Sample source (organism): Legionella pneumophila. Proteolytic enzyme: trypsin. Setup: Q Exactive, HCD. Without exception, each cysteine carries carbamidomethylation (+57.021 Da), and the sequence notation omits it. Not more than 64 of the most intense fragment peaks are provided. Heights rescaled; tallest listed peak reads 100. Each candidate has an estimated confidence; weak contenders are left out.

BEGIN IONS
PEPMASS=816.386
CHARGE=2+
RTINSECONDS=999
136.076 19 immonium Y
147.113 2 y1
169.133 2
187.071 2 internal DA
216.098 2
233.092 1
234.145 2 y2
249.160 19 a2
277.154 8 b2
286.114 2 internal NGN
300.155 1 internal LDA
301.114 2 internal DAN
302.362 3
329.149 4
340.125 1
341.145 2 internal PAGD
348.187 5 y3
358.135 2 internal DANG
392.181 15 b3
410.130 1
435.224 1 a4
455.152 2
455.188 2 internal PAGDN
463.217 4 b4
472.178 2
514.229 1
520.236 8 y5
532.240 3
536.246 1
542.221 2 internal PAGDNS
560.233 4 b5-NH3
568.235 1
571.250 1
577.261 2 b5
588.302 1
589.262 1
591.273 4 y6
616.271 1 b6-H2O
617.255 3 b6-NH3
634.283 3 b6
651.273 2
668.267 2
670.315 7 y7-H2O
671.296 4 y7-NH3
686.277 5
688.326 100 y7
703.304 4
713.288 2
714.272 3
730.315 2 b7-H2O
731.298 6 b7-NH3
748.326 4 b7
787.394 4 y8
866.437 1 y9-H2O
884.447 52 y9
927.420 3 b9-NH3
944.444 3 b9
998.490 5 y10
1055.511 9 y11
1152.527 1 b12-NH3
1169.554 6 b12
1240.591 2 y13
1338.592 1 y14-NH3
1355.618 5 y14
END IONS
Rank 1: YLDANGNPVPAGDNSK (confidence 99%)
Chemical formula: C69H106N20O26
Share of listed intensity explained: 88%
Bond coverage: 14 of 15
Species: Legionella pneumophila
Stretches of unproven order: Y1-L2